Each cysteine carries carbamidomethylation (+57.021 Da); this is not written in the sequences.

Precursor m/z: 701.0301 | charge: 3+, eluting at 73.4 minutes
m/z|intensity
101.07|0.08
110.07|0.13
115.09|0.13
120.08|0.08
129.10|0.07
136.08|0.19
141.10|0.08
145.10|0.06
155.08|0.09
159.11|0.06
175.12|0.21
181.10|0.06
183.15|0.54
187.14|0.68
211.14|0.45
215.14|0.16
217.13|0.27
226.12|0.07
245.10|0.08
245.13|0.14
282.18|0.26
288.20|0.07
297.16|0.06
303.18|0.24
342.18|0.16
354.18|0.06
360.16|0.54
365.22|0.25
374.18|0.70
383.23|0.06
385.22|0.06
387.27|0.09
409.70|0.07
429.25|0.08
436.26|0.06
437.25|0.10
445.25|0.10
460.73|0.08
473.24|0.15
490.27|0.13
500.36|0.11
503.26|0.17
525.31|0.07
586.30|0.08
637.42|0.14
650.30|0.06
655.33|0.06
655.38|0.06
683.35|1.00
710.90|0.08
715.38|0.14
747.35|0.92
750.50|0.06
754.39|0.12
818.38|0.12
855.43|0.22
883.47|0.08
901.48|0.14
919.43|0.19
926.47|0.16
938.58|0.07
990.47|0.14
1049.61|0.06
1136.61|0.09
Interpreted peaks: y1 +R = 175.12; y2 +Q = 303.18; y4 +AE = 503.26; y5 +M[Oxidation] = 650.30; y6 +P = 747.35; y6^2 = 374.18; y7 +A = 818.38; y7^2 = 409.70; y8 +T = 919.43; y9 +A = 990.47; b2 +PF = 245.13; b3 +D = 360.16; b4 +L = 473.24; b5 +K[GG] = 715.38; b7 +SV = 901.48; y5-CH4SO = 586.30; y6-CH4SO = 683.35; y6-CH4SO^2 = 342.18; y7-CH4SO = 754.39; y8-CH4SO = 855.43; y9-CH4SO = 926.47; y11-CH4SO = 1136.61; b7-H2O = 883.47; a2 = 217.13; a4 = 445.25; int(PLA) = 282.18; int(PLAT) = 383.23; int(K[GG]SV) = 429.25; Imm-Q = 101.07; Imm-F = 120.08
Best hit: PFDLK[GG]SVPLATAPM[Oxidation]AEQR [very high]
Molecular formula: C92H149N25O29S
Error: +0.5 ppm
Matched intensity: 60%
Protein: Coatomer subunit gamma-1 (COPG1, Q9Y678)
Species: Homo sapiens
Observed mass: 2100.068 Da

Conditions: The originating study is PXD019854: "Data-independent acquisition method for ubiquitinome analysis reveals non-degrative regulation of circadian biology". Sampled organism(s): Homo sapiens. Experimental condition: strain: U2OS; material: cells; treatment: MG132 (proteasome inhibitor); dose: 10 µM; time: 4 h; medium: DMEM with 10% fetal bovine serum; extract: diGly (K-ε-GG) antibody enrichment; fraction: pool P2. Digestion was done with trypsin. Spectra from Q Exactive, fragmentation method HCD.